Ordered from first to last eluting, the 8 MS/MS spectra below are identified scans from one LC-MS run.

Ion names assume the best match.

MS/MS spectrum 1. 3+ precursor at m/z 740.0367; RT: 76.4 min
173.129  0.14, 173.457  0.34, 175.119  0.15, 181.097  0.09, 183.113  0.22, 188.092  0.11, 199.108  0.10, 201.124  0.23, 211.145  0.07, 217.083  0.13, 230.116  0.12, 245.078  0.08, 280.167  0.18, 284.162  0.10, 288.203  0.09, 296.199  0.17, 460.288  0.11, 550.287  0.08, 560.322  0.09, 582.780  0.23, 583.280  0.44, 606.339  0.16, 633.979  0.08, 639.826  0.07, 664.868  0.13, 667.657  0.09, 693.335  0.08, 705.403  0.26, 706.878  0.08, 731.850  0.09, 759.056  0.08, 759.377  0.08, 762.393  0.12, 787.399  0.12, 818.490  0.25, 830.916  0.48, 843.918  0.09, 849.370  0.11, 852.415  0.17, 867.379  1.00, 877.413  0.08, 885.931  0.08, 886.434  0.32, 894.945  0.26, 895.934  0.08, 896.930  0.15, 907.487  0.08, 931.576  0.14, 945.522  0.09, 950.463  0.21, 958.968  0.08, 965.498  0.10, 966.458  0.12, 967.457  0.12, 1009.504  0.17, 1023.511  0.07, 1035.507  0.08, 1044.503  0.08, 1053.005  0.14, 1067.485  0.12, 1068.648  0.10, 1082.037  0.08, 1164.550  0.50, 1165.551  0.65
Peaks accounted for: 175.119 is y(1), 288.203 is y(2), 606.339 is y(5), 705.403 is y(6), 818.490 is y(7), 931.576 is y(8), 1068.648 is y(9), 706.878 is y(12)++, 787.399 is y(13)++, 830.916 is y(14)++, 894.945 is y(15)++, 958.968 is y(16)++, 1009.504 is y(17)++, 1053.005 is y(18)++, 201.124 is b(2), 885.931 is y(15)-H2O++, 886.434 is y(15)-NH3++, 950.463 is y(16)-NH3++, 1044.503 is y(18)-NH3++, 183.113 is b(2)-H2O, 284.162 is b(3)-H2O, 173.129 is a(2)
Likeliest peptide: LSTQQSC[+58.0055]NTEHLIVFNGIR (confidence 0.90)

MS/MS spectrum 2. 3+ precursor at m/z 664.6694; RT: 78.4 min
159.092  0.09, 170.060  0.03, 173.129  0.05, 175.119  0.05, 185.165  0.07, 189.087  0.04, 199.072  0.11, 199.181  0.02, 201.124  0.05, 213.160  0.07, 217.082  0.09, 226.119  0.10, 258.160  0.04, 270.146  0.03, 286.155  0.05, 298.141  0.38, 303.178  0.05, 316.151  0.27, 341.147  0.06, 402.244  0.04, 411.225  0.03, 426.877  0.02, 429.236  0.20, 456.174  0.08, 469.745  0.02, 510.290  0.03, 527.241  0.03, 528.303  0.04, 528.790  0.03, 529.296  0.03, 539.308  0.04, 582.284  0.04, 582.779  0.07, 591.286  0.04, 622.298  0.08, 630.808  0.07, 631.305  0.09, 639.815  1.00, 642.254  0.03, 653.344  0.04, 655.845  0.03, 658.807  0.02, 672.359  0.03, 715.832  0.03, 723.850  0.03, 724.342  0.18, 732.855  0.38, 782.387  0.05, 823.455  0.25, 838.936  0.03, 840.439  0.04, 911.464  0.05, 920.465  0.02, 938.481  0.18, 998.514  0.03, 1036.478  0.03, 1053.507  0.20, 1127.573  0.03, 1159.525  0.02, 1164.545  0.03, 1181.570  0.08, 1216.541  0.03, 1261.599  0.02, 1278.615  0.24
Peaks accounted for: 175.119 is y(1), 303.178 is y(2), 402.244 is y(3), 539.308 is y(4), 653.344 is y(5), 823.455 is y(7), 217.082 is b(2), 316.151 is b(3), 429.236 is b(4), 528.303 is b(5), 286.155 is y(2)-NH3, 920.465 is y(8)-NH3, 582.284 is y(10)-NH3++, 630.808 is y(11)-NH3++, 723.850 is y(12)-NH3++, 199.072 is b(2)-H2O, 298.141 is b(3)-H2O, 411.225 is b(4)-H2O, 510.290 is b(5)-H2O, 189.087 is a(2), 341.147 is PQD internal, 159.092 is W immonium, 582.779 is y(10)-NH3++ isotope, 631.305 is y(11)-NH3++ isotope, 724.342 is y(12)-NH3++ isotope
Likeliest peptide: DTVIVWPQDNGLNHVQR selected as M+1 (confidence 0.90)

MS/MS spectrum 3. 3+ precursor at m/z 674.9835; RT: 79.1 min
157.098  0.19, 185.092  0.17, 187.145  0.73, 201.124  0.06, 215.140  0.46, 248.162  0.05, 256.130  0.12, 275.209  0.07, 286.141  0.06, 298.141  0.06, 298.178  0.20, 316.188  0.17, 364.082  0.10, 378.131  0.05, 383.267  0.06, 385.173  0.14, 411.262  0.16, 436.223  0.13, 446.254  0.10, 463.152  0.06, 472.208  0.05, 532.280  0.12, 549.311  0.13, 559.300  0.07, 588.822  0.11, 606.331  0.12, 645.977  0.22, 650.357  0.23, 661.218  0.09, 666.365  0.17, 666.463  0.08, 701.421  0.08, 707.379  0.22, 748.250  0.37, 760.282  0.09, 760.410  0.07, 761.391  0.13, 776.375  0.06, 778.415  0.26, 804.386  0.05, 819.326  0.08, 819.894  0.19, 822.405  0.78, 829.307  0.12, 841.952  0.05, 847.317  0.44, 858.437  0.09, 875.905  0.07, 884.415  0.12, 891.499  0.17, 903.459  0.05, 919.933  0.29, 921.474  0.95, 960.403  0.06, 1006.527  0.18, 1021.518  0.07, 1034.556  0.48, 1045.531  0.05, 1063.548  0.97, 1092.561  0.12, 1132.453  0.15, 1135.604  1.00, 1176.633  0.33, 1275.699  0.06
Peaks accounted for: 275.209 is y(2), 549.311 is y(4), 650.357 is y(5), 778.415 is y(6), 891.499 is y(7), 446.254 is y(7)++, 1006.527 is y(8), 1063.548 is y(9), 532.280 is y(9)++, 1176.633 is y(10), 588.822 is y(10)++, 1275.699 is y(11), 776.375 is y(13)++, 819.894 is y(14)++, 884.415 is y(15)++, 919.933 is y(16)++, 645.977 is y(17)+++, 185.092 is b(2), 256.130 is b(3), 385.173 is b(4), 472.208 is b(5), 748.250 is b(7), 847.317 is b(8), 960.403 is b(9), 1132.453 is b(11), 760.410 is y(6)-H2O, 761.391 is y(6)-NH3, 1045.531 is y(9)-H2O, 875.905 is y(15)-NH3++, 829.307 is b(8)-H2O, 157.098 is a(2), 819.326 is a(8), 286.141 is LGD internal, 298.141 is PAE internal, 364.082 is SC[+58.0055]D internal, 463.152 is SC[+58.0055]DV internal, 661.218 is PAESC[+58.0055]D internal
Likeliest peptide: SPAESC[+58.0055]DVLGDIQTC[+58.0055]IKK (confidence 0.90)
Another precursor seems to contribute: TLTIVDTGIGMTK [z=2] - 215.140 is b(2), 248.162 is y(2), 316.188 is b(3), 436.223 is y(4), 606.331 is y(6), 707.379 is y(7), 822.405 is y(8), 921.474 is y(9), 1034.556 is y(10), 1135.604 is y(11)

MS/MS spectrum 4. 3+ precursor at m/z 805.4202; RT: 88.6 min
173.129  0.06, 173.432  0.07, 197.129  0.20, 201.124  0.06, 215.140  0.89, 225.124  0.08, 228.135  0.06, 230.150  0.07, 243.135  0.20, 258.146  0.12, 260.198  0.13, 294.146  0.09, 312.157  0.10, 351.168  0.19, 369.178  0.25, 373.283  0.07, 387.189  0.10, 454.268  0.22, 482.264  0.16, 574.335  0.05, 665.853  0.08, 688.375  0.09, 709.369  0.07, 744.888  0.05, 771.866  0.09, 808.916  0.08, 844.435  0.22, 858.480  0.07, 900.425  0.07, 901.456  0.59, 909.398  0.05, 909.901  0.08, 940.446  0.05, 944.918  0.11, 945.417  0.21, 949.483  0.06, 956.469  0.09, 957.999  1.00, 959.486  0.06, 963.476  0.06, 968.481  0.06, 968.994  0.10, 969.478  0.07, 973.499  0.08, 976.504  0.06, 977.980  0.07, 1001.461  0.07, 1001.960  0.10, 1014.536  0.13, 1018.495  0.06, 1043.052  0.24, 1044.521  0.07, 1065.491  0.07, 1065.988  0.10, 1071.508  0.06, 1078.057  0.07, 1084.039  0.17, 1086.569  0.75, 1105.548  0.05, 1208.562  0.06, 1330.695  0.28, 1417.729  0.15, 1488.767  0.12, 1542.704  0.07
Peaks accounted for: 260.198 is y(2), 373.283 is y(3), 976.504 is y(8), 1105.548 is y(9), 1330.695 is y(11), 665.853 is y(11)++, 1417.729 is y(12), 709.369 is y(12)++, 1488.767 is y(13), 744.888 is y(13)++, 808.916 is y(14)++, 844.435 is y(15)++, 901.456 is y(16)++, 957.999 is y(17)++, 1014.536 is y(18)++, 1043.052 is y(19)++, 1086.569 is y(20)++, 243.135 is b(2), 387.189 is b(4), 900.425 is b(17)++, 959.486 is y(8)-NH3, 949.483 is y(17)-NH3++, 225.124 is b(2)-H2O, 312.157 is b(3)-H2O, 369.178 is b(4)-H2O, 482.264 is b(5)-H2O, 215.140 is a(2), 173.129 is IS-CO internal, 201.124 is IS internal, 228.135 is IN internal, 230.150 is KE-CO internal, 258.146 is KE internal
Likeliest peptide: EISGIINAQASPKEEC[+58.0055]ALEIIK (confidence 0.90)

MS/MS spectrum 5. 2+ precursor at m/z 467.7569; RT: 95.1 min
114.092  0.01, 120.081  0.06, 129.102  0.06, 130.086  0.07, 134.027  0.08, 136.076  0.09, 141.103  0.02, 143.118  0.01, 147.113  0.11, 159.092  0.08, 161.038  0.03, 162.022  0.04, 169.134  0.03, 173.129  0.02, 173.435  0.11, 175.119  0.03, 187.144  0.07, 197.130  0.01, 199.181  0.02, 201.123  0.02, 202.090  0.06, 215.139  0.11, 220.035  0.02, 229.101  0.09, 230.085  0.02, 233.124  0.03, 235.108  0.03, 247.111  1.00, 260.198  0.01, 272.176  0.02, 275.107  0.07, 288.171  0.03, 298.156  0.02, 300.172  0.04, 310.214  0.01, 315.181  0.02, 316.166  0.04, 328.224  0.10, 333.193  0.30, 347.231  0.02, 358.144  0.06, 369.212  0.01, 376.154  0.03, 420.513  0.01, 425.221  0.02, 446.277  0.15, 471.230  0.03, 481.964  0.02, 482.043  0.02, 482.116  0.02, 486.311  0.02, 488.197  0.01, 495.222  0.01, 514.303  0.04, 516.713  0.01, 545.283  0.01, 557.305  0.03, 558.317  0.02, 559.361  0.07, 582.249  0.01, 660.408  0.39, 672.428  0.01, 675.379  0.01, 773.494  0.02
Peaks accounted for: 147.113 is y(1), 333.193 is y(2), 446.277 is y(3), 559.361 is y(4), 660.408 is y(5), 773.494 is y(6), 275.107 is b(2), 376.154 is b(3), 129.102 is y(1)-H2O, 130.086 is y(1)-NH3, 315.181 is y(2)-H2O, 316.166 is y(2)-NH3, 358.144 is b(3)-H2O, 471.230 is b(4)-H2O, 134.027 is a(1), 247.111 is a(2), 187.144 is IT-CO internal, 197.130 is IT-H2O internal, 215.139 is IT internal, 272.176 is LW-CO internal, 300.172 is LW internal, 310.214 is ITL-H2O internal, 328.224 is ITL internal, 514.303 is TLLW internal, 159.092 is W immonium
Likeliest peptide: C[+58.0055]ITLLWK (confidence 0.90)

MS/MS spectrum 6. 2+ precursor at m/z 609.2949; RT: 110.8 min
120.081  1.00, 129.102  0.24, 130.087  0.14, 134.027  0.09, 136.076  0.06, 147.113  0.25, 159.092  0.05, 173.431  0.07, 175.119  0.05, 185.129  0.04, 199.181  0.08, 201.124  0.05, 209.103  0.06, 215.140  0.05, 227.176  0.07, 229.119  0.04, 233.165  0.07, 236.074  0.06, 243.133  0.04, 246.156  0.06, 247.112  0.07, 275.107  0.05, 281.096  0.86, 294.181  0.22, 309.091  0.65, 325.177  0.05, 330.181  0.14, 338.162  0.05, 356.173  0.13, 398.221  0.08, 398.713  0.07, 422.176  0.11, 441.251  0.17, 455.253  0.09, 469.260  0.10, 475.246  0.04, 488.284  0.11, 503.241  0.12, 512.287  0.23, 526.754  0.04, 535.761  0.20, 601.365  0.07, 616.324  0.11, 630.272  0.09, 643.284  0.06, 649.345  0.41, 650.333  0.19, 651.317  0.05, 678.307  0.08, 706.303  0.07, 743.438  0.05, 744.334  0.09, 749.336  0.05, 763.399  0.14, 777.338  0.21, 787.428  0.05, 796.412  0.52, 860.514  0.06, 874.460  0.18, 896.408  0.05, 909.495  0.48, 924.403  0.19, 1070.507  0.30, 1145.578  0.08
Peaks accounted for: 147.113 is y(1), 294.181 is y(2), 441.251 is y(3), 512.287 is y(4), 649.345 is y(5), 325.177 is y(5)++, 796.412 is y(6), 398.713 is y(6)++, 909.495 is y(7), 455.253 is y(7)++, 1070.507 is y(8), 535.761 is y(8)++, 309.091 is b(2), 422.176 is b(3), 706.303 is b(5), 777.338 is b(6), 924.403 is b(7), 129.102 is y(1)-H2O, 130.087 is y(1)-NH3, 281.096 is a(2), 678.307 is a(5), 749.336 is a(6), 896.408 is a(7), 209.103 is HA internal, 247.112 is C[+58.0055]L-CO internal, 275.107 is C[+58.0055]L internal, 356.173 is FHA internal, 398.221 is LFH internal, 469.260 is LFHA internal, 503.241 is FHAF internal, 120.081 is F immonium
Likeliest peptide: FC[+58.0055]LFHAFFK (confidence 0.90)

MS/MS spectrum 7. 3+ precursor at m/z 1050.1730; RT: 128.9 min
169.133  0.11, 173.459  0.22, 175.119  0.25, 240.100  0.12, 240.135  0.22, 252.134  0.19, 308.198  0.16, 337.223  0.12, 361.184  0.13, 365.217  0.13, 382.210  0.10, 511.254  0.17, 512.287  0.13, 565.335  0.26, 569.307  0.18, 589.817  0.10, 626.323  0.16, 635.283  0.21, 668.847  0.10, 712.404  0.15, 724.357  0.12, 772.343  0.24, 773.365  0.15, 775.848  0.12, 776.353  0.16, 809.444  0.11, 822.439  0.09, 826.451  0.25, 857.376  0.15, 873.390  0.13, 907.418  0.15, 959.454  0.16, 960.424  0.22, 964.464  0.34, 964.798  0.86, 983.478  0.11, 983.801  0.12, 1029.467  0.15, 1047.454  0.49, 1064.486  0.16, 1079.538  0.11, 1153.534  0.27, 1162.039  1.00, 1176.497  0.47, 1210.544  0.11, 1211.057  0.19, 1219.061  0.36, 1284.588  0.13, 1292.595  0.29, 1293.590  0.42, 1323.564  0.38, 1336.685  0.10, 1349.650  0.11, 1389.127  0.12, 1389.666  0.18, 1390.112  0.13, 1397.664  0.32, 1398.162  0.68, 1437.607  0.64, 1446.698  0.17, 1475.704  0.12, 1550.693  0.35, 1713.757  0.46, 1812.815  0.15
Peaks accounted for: 175.119 is y(1), 361.184 is y(3), 635.283 is y(5), 772.343 is y(6), 873.390 is y(7), 960.424 is y(8), 1047.454 is y(9), 1176.497 is y(10), 1323.564 is y(11), 1437.607 is y(12), 1550.693 is y(13), 775.848 is y(13)++, 1713.757 is y(14), 857.376 is y(14)++, 1812.815 is y(15), 1162.039 is y(20)++, 1219.061 is y(21)++, 1292.595 is y(22)++, 1397.664 is y(24)++, 964.464 is y(25)+++, 983.478 is y(26)+++, 565.335 is b(6), 712.404 is b(7), 826.451 is b(8), 1336.685 is b(13), 1153.534 is y(20)-NH3++, 1210.544 is y(21)-NH3++, 240.135 is b(3)-H2O, 252.134 is GPP internal, 308.198 is PPI internal, 365.217 is GPPI internal, 382.210 is NPVA internal, 511.254 is PVANE internal, 569.307 is PPIFN internal, 776.353 is y(13)++ isotope, 964.798 is y(25)+++ isotope, 983.801 is y(26)+++ isotope, 1211.057 is y(21)-NH3++ isotope, 1398.162 is y(24)++ isotope
Likeliest peptide: VTGPPIFNPVANEVYLNFESSTHC[+58.0055]LADR (confidence 0.90)

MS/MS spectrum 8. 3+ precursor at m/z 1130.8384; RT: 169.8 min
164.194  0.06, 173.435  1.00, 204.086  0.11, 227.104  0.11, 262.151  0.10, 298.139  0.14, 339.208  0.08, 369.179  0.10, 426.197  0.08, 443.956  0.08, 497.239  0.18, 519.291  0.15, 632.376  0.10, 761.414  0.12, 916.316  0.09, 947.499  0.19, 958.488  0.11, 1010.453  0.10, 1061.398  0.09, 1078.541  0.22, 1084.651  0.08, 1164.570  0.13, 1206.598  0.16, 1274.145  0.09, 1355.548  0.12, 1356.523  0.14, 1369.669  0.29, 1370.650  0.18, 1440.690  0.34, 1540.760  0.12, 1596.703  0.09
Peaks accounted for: 262.151 is y(2), 519.291 is y(5), 632.376 is y(6), 761.414 is y(7), 947.499 is y(8), 1078.541 is y(9), 1206.598 is y(10), 1369.669 is y(11), 1440.690 is y(12), 1061.398 is b(11), 1355.548 is b(13), 298.139 is PEA internal, 369.179 is PEAA internal, 497.239 is PEAAQ internal, 1370.650 is y(11) isotope
Likeliest peptide: LC[+58.0055]GGDDDAAGQFFPEAAQVAYQMWELSAVSR (confidence 0.90)

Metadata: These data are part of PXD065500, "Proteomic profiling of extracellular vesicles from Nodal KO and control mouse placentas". Origin (species): Mus musculus. Experimental condition: material: placental extracellular vesicles; time: embryonic day 10.5; extract: size exclusion chromatography EVs, gel band. Proteolysis was carried out with trypsin. Spectrometer: Orbitrap Fusion.